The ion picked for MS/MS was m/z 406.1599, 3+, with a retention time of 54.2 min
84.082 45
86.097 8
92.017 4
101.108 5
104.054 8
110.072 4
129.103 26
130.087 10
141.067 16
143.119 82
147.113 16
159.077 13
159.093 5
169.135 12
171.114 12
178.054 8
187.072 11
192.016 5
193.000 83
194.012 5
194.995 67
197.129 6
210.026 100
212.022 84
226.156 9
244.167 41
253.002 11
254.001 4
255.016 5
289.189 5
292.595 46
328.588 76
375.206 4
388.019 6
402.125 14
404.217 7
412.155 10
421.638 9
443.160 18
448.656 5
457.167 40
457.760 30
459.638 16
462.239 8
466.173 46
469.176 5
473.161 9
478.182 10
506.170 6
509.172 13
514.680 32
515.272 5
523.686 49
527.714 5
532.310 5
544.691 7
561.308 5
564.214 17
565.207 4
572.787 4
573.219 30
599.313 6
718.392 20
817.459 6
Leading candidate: AVDC(cam)GDVSMPK and a calcium ion in place of two protons (+37.947 Da), position not fixed by the fragments (prob. 0.90)
Measured neutral mass: 1215.458 Da
Ion assignments: 147.113 = y1, 244.167 = y2, 375.206 = y3, 462.239 = y4, 561.308 = y5, 466.173 = y8 2+, 523.686 = y9 2+, 573.219 = y10 2+, 171.114 = b2, 129.103 = y1-H2O, 130.087 = y1-NH3, 226.156 = y2-H2O, 457.167 = y8-H2O 2+, 514.680 = y9-H2O 2+, 564.214 = y10-H2O 2+, 143.119 = a2, 84.082 = imm(K-NH3), 101.108 = imm(K), 104.054 = imm(M)

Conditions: The protein sample was treated with trypsin for digestion. Mass spectrometer used: Q Exactive.